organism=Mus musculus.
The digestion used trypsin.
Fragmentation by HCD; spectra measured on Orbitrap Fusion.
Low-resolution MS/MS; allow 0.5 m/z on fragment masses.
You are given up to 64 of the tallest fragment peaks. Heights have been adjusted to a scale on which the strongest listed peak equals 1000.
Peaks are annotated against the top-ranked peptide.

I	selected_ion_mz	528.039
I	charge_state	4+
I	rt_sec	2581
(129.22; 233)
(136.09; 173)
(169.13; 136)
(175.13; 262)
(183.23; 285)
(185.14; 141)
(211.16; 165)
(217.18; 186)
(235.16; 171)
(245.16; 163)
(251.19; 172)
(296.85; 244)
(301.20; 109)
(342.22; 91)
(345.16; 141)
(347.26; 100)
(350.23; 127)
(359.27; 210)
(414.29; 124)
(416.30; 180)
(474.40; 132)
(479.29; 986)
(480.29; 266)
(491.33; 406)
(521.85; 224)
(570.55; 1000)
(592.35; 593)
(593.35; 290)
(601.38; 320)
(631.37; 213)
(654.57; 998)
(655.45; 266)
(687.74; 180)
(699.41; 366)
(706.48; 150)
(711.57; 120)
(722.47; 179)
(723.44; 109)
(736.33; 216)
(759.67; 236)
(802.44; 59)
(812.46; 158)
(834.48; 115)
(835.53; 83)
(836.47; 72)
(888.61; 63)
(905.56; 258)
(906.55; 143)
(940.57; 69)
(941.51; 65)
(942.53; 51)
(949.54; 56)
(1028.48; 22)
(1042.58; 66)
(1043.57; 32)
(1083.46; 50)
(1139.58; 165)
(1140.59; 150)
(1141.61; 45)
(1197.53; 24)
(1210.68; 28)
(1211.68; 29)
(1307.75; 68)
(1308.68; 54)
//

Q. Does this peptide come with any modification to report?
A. No, there is none to report.

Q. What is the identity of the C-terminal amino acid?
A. It is arginine (R).

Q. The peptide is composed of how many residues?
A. A total of 19 residues.

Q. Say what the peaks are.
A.
136.09  imm Y
175.13  y1
183.23  b3++
245.16  y2-NH3
251.19  b2
296.85  b5++
342.22  y3-NH3
345.16  b6++
347.26  b3-H2O
359.27  y3
474.40  y13+++
479.29  b4
480.29  b4 isotope
521.85  y9++
570.55  y10++
592.35  b5
593.35  b5 isotope
654.57  y12++
706.48  y6
759.67  y14++
802.44  b7
834.48  y7
888.61  y8-NH3
905.56  y8
906.55  y8 isotope
1042.58  y9
1043.57  y9 isotope
1139.58  y10
1140.59  y10 isotope
1210.68  y11
1307.75  y12
1308.68  y12 isotope

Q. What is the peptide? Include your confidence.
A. HINNLPLPAPHAQYAIPSR
Conf.: 0.99

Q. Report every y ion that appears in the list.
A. y1, y3, y6, y7, y8, y9, y10, y11, y12, y13 and y14.

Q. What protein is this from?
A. Probable helicase with zinc finger domain (Helz, Q6DFV5), residues 1341 to 1359.

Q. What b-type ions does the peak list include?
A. b2, b3, b4, b5, b6 and b7.